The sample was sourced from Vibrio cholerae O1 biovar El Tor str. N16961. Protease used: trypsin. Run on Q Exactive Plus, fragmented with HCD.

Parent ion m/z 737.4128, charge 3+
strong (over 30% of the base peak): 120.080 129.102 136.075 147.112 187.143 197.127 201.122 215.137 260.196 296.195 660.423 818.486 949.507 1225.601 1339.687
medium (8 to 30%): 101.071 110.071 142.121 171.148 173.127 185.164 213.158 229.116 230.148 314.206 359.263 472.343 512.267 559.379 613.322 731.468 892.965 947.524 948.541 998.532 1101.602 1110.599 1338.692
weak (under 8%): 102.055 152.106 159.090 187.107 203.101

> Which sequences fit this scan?
1. ITVLDTTKLDYESATSIVLK: 99%

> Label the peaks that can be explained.
147.112 [y1], 260.196 [y2], 359.263 [y3], 472.343 [y4], 559.379 [y5], 660.423 [y6], 731.468 [y7], 818.486 [y8], 947.524 [y9], 1110.599 [y10], 1225.601 [y11], 613.322 [y11(2+)], 1338.692 [y12], 998.532 [y18(2+)], 215.137 [b2], 314.206 [b3], 129.102 [y1-H2O], 197.127 [b2-H2O], 296.195 [b3-H2O], 187.143 [a2], 173.127 [internal TV-CO], 185.164 [internal VL-CO], 201.122 [internal TV], 203.101 [internal TT], 213.158 [internal VL], 229.116 [internal LD], 230.148 [internal TK], 102.055 [imm. E], 136.075 [imm. Y], 1339.687 [y12 isotope]

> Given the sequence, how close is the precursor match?
The deviation from the calculated m/z of 737.4104 is +3.3 ppm.